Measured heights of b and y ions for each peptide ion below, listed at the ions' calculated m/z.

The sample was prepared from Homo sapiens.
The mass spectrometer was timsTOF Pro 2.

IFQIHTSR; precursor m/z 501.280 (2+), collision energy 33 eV
261.160|8 <b2>
262.151|15 <y2>
363.199|64 <y3>
389.218|17 <b3>
500.258|100 <y4>
613.342|48 <y5>
741.400|44 <y6>
888.469|19 <y7>

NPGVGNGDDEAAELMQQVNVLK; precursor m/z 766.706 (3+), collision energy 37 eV
260.197|59 <y2>
368.193|66 <b4>
473.308|55 <y4>
480.271|75 <y8²⁺>
539.257|43 <b6>
572.377|94 <y5>
700.435|37 <y6>
711.306|61 <b8>
826.333|82 <b9>
828.494|100 <y7>
880.430|45 <y16²⁺>
955.375|55 <b10>
959.534|22 <y8>
1026.412|8 <b11>
1072.618|83 <y9>
1097.449|39 <b12>
1201.661|27 <y10>
1226.492|45 <b13>
1272.698|54 <y11>
1339.576|24 <b14>
1343.735|49 <y12>

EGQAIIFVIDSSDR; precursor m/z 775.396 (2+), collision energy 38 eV
290.146|41 <y2>
315.130|21 <b3>
386.167|100 <b4>
464.210|24 <y4>
499.251|36 <b5>
612.335|15 <b6>
692.321|46 <y6>
791.389|40 <y7>
938.458|41 <y8>
1051.542|37 <y9>
1164.626|35 <y10>
1235.663|83 <y11>

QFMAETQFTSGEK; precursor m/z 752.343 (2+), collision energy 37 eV
276.134|39 <b2>
276.155|30 <y2>
333.177|62 <y3>
407.175|50 <b3>
420.209|48 <y4>
478.212|15 <b4>
521.257|16 <y5>
607.254|24 <b5>
668.325|65 <y6>
708.302|34 <b6>
796.384|34 <y7>
897.431|97 <y8>
1026.474|60 <y9>
1097.511|38 <y10>
1228.530|100 <b11>
1228.551|45 <y11>
1375.620|18 <y12>

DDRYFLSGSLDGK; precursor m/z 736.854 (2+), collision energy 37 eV
319.161|100 <y3>
387.162|83 <b3>
663.331|95 <y7>
776.415|55 <y8>
810.378|13 <b6>
954.432|48 <b8>
1269.575|66 <b11>

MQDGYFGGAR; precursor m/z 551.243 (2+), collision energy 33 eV
260.106|67 <b2>
360.199|28 <y4>
507.267|71 <y5>
670.331|100 <y6>
727.352|38 <y7>
742.286|69 <b6>
842.379|68 <y8>